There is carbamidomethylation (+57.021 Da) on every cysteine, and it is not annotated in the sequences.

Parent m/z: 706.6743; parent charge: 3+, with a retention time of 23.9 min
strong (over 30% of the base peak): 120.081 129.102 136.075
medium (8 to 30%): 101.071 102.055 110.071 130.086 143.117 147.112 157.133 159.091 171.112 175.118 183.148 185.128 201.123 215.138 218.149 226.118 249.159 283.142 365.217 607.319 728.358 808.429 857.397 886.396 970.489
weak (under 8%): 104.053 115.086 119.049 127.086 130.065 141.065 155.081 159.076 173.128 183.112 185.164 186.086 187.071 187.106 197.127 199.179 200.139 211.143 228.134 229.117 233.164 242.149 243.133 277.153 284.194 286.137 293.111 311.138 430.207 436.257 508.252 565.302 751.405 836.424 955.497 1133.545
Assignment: FGPQLNNDVYLEYEAFAK (prob. 99%)
Share of listed intensity explained: 62%
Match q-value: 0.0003
Neutral mass: 2117.001 Da
Order not fixed by the main ion series: F1-Q4, L5-D8
Labelled peaks:
imm. Y 136.075
imm. F 120.081
y1-H2O 129.102
y1 147.112
int YL-CO 249.159
imm. Q 101.071
y2-NH3 201.123
int GPQ 283.142
imm. E 102.055
int PQ 226.118
y6 728.358
y1-NH3 130.086
y7 857.397
y3 365.217
y2 218.149
int LE-CO 215.138
b8 886.396
y8 970.489
y4 436.257
y9 1133.545
int LE 243.133
y2-H2O 200.139
y3^2+ 183.112
int LN 228.134
int QL 242.149
int EY 293.111
int YL 277.153
int GP-CO 127.086
y5 565.302
int GP 155.081
b4 430.207

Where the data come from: The digestion used trypsin. Instrument: Q Exactive HF (fragmentation by HCD).